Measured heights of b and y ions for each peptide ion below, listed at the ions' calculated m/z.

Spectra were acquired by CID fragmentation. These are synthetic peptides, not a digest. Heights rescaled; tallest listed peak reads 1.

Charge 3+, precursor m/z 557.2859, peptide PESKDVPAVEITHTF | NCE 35
166.086 (0.10) (y1);
227.103 (0.08) (b2);
253.124 (0.01) (y4²⁺);
267.134 (0.05) (y2);
279.132 (0.03) (b5²⁺);
309.666 (0.02) (y5²⁺);
314.135 (0.03) (b3);
328.666 (0.05) (b6²⁺);
374.187 (0.02) (y6²⁺);
377.193 (0.05) (b7²⁺);
404.193 (0.14) (y3);
412.711 (0.25) (b8²⁺);
423.721 (0.05) (y7²⁺);
442.230 (0.09) (b4);
459.240 (0.06) (y8²⁺);
462.245 (0.58) (b9²⁺);
505.241 (0.22) (y4);
507.766 (0.46) (y9²⁺);
526.767 (0.36) (b10²⁺);
583.309 (0.13) (b11²⁺);
614.814 (0.07) (y11²⁺);
618.325 (0.24) (y5);
633.832 (0.04) (b12²⁺);
656.325 (0.24) (b6);
678.862 (0.08) (y12²⁺);
702.362 (0.33) (b13²⁺);
722.378 (0.27) (y13²⁺);
747.367 (0.44) (y6);
752.886 (1.00) (b14²⁺);
753.378 (0.78) (b7);
786.899 (0.11) (y14²⁺);
824.415 (0.14) (b8);
846.436 (0.09) (y7);
917.473 (0.05) (y8);
923.483 (0.05) (b9);
1014.525 (0.02) (y9);
1052.526 (0.02) (b10)

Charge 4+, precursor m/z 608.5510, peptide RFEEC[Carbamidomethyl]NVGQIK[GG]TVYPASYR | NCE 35
297.156 (0.43) (y5²⁺);
304.177 (0.01) (b2);
338.182 (0.02) (y2);
361.650 (0.02) (b5²⁺);
378.687 (0.22) (y6²⁺);
418.671 (0.06) (b6²⁺);
425.214 (0.08) (y3);
428.222 (0.01) (y7²⁺);
433.219 (0.02) (b3);
468.206 (0.24) (b7²⁺);
478.745 (0.03) (y8²⁺);
492.574 (0.03) (b11³⁺);
496.251 (0.19) (y4);
499.600 (0.02) (y12³⁺);
526.256 (0.11) (b12³⁺);
532.623 (0.01) (y13³⁺);
559.279 (0.17) (b13³⁺);
560.746 (0.13) (b9²⁺);
562.262 (0.07) (b4);
570.637 (0.08) (y14³⁺);
593.304 (1.00) (y5);
599.814 (0.15) (y9²⁺);
613.633 (0.03) (b14³⁺);
617.288 (0.10) (b10²⁺);
623.981 (0.01) (y15³⁺);
645.984 (0.04) (b15³⁺);
656.356 (0.04) (y10²⁺);
666.995 (0.01) (y16³⁺);
669.663 (0.02) (b16³⁺);
710.009 (0.01) (y17³⁺);
720.386 (0.04) (y11²⁺);
722.293 (0.03) (b5);
738.357 (0.13) (b11²⁺);
748.896 (0.31) (y12²⁺);
756.367 (0.39) (y6);
759.032 (0.01) (y18³⁺);
788.880 (0.11) (b12²⁺);
798.431 (0.04) (y13²⁺);
836.336 (0.11) (b6);
838.415 (0.48) (b13²⁺);
855.436 (0.05) (y7);
919.946 (0.26) (b14²⁺);
935.404 (0.06) (b7);
956.484 (0.02) (y8);
992.425 (0.01) (b8);
1120.484 (0.02) (b9);
1233.568 (0.03) (b10)

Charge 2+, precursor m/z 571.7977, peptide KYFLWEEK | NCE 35
276.155 (0.22) (y2);
276.663 (0.28) (b4²⁺);
292.166 (0.07) (b2);
296.142 (0.04) (y4²⁺);
405.198 (0.09) (y3);
426.219 (0.04) (y6²⁺);
434.224 (0.01) (b6²⁺);
439.234 (0.07) (b3);
498.745 (0.09) (b7²⁺);
507.750 (0.14) (y7²⁺);
552.318 (0.15) (b4);
591.277 (0.16) (y4);
704.361 (0.18) (y5);
738.397 (0.08) (b5);
851.430 (0.70) (y6);
867.440 (0.35) (b6);
996.483 (0.11) (b7);
1014.493 (1.00) (y7)